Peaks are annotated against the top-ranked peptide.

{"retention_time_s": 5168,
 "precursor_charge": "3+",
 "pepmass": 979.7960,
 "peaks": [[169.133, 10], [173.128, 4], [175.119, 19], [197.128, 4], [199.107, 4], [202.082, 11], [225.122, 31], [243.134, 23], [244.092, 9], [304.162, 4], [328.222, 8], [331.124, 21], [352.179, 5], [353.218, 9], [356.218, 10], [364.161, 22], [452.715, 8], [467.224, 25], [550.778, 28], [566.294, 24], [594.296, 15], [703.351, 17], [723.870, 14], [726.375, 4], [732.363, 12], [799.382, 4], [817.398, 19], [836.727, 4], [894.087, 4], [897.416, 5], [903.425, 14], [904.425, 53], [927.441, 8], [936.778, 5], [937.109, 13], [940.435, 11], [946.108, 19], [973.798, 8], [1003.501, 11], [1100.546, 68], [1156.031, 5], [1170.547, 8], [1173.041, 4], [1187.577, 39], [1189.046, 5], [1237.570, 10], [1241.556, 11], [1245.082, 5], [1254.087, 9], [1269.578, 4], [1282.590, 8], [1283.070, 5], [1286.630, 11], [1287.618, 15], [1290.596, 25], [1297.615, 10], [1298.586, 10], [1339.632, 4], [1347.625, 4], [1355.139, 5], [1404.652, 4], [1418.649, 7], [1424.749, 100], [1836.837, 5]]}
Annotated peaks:
VP-CO internal: 169.133
y1: 175.119
VP internal: 197.128
SN internal: 202.082
b2-H2O: 225.122
b2: 243.134
NE internal: 244.092
y2: 304.162
a3: 328.222
SNE internal: 331.124
y5^2+: 352.179
b3: 356.218
PEH internal: 364.161
y7^2+: 452.715
y3: 467.224
y9^2+: 550.778
y4: 566.294
y10^2+: 594.296
y5: 703.351
y6-H2O: 799.382
y6: 817.398
y7: 904.425
parent-H2O^3+: 973.798
y8: 1003.501
y9: 1100.546
y10-NH3: 1170.547
y10: 1187.577
y23-H2O^2+: 1282.590
y23-NH3^2+: 1283.070
y24-NH3^2+: 1339.632
Proposed peptide: (ac)-SLICSISNEVPEHPCVSPVSNHVYER
Match confidence: 99%
Formula: C126H197N35O42S2; Bond coverage: 12 of 25; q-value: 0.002; Protein: Pre-mRNA-processing factor 19 (Prpf19, Q9JMJ4); Residues: 2-27; Taxon: Rattus norvegicus; Precursor neutral mass: 2936.366 Da

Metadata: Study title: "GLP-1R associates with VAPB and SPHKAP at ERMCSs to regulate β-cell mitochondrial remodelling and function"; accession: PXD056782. The specimen is from Rattus norvegicus. The study asks how the activated GLP-1 receptor in pancreatic beta cells links to mitochondrial remodelling. Anti-FLAG co-immunoprecipitates from rat INS-1 832/3 cells stably expressing SNAP/FLAG-tagged human GLP-1R were analysed by label-free LC-MS/MS to define receptor interactors under vehicle versus brief agonist stimulation. The sample: material: beta cell line (insulinoma cells); extract: anti-FLAG co-immunoprecipitate, on-bead tryptic digest. The digestion used trypsin. Mass spectrometer: Q Exactive. Fragmentation method: HCD.